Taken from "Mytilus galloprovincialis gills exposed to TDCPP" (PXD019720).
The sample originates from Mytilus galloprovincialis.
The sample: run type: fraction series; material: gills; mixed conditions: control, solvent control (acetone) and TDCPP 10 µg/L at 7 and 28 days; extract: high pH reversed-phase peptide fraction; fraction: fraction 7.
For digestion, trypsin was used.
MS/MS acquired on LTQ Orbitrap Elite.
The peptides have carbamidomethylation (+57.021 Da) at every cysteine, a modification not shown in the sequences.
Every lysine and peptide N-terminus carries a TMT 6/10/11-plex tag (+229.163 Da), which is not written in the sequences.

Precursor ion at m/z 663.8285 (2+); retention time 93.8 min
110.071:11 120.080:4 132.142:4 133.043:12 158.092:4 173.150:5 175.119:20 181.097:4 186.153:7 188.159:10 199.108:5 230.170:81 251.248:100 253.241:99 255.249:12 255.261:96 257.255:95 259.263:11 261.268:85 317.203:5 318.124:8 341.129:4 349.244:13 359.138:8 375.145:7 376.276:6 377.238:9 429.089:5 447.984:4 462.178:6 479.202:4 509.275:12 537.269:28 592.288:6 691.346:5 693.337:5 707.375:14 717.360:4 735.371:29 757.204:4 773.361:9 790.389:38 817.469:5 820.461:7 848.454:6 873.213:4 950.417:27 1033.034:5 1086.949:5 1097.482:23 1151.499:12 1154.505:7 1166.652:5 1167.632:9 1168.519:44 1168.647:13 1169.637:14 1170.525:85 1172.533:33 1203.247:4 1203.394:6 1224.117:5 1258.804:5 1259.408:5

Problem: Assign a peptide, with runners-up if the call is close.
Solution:
1) FCPTLSGCR: 0.99

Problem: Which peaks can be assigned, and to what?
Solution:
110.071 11 n/a
120.080 4 Imm-F
132.142 4 n/a
133.043 12 Imm-C(cam)
158.092 4 y1-NH3
173.150 5 n/a
175.119 20 y1
181.097 4 n/a
186.153 7 n/a
188.159 10 n/a
199.108 5 n/a
230.170 81 tag ion
251.248 100 n/a
253.241 99 n/a
255.249 12 n/a
255.261 96 n/a
257.255 95 n/a
259.263 11 n/a
261.268 85 n/a
317.203 5 n/a
318.124 8 y2-NH3
341.129 4 n/a
349.244 13 a1
359.138 8 n/a
375.145 7 y3-NH3
376.276 6 n/a
377.238 9 b1
429.089 5 n/a
447.984 4 n/a
462.178 6 y4-NH3
479.202 4 y4
509.275 12 a2
537.269 28 b2
592.288 6 y5
691.346 5 n/a
693.337 5 y6
707.375 14 a4
717.360 4 b4-H2O
735.371 29 b4
757.204 4 n/a
773.361 9 y7-NH3
790.389 38 y7
817.469 5 n/a
820.461 7 a5
848.454 6 b5
873.213 4 n/a
950.417 27 y8
1033.034 5 n/a
1086.949 5 n/a
1097.482 23 n/a
1151.499 12 n/a
1154.505 7 n/a
1166.652 5 n/a
1167.632 9 n/a
1168.519 44 n/a
1168.647 13 n/a
1169.637 14 n/a
1170.525 85 n/a
1172.533 33 n/a
1203.247 4 n/a
1203.394 6 n/a
1224.117 5 n/a
1258.804 5 n/a
1259.408 5 n/a

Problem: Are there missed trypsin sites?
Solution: Zero missed sites.

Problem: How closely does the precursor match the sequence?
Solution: Calculated m/z: 663.8284; error: +0.1 ppm.

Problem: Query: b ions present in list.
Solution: b1, b2, b4 and b5.

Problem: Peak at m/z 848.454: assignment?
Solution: m/z 848.454: b5, the first 5 residues (FCPTL), charge 1+.